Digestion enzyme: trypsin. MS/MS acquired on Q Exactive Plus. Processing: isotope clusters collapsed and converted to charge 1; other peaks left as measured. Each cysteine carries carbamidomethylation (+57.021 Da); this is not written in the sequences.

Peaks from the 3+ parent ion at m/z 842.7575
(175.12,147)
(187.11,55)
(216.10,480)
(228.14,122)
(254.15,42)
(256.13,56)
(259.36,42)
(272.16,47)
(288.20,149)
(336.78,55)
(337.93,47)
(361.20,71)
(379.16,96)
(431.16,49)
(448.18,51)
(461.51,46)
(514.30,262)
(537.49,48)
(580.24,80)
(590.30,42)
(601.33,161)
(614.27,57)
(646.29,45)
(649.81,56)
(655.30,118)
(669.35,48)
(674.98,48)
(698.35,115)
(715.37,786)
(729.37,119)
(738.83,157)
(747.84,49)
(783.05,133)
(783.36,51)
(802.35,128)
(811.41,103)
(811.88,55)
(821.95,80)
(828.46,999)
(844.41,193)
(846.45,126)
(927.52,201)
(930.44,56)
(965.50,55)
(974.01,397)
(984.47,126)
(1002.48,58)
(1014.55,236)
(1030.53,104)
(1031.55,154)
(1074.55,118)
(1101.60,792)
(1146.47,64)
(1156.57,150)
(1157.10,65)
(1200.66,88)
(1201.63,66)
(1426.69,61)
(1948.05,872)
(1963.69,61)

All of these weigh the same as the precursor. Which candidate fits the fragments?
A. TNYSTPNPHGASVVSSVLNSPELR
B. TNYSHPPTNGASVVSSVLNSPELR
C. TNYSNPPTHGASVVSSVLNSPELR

C
Matches among the b and y ions: 14 for A, 14 for B and 16 for C.

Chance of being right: 99%
Matched peaks:
y1: 175.12
y2: 288.20
y4: 514.30
y5: 601.33
y6: 715.37
y7: 828.46
y8: 927.52
y9: 1014.55
y10: 1101.60
y11: 1200.66
y19^2: 974.01
y21^2: 1074.55
b2: 216.10
b3: 379.16
b5: 580.24
b12^2: 614.27
y6-NH3: 698.35
y19-NH3^2: 965.50
b4-H2O: 448.18
b13-NH3^2: 655.30
internal SV: 187.11
internal LN: 228.14